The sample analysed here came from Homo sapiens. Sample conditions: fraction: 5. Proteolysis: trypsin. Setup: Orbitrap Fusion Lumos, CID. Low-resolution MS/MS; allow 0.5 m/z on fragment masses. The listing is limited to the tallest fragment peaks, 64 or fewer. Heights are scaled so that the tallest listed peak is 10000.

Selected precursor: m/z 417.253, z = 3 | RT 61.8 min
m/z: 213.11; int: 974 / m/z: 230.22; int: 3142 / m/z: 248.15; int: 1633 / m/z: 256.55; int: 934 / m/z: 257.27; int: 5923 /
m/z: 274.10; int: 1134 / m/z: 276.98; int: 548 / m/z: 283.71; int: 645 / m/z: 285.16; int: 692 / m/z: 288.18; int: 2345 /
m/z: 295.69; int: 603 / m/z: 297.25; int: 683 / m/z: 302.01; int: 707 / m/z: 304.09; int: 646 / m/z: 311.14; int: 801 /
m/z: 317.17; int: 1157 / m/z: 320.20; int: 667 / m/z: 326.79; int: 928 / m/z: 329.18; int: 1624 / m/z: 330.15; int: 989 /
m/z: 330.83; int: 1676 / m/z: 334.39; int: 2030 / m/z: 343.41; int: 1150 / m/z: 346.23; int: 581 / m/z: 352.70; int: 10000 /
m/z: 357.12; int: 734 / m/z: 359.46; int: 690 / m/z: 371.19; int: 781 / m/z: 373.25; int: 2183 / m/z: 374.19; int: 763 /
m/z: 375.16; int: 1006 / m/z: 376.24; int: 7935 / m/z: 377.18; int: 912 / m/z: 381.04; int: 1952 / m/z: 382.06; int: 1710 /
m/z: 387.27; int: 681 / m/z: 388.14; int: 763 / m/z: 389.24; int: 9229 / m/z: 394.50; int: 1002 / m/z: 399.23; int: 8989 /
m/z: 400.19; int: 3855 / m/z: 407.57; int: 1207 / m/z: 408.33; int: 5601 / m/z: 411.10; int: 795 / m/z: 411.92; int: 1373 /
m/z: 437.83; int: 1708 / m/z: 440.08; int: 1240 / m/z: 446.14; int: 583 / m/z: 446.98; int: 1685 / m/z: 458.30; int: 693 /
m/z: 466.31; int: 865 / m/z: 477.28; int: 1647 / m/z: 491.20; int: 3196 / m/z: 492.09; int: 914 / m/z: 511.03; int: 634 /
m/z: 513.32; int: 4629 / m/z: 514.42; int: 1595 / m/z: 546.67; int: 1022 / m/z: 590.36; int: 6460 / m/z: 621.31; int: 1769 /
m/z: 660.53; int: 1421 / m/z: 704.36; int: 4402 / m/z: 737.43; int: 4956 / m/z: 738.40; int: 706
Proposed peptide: (tmt)-C(cam)RSAGIK(tmt)
Probability: 0.55
Next best: something else, probability 0.45
Neutral mass: 1248.737 Da
Fragment assignments: 352.70 is y5++ or b4++ | 376.24 is y1 | 704.36 is y5 or b4 | 381.04 is b5++ | 437.83 is b6++ | 317.17 is b3++ | 377.18 is y1 isotope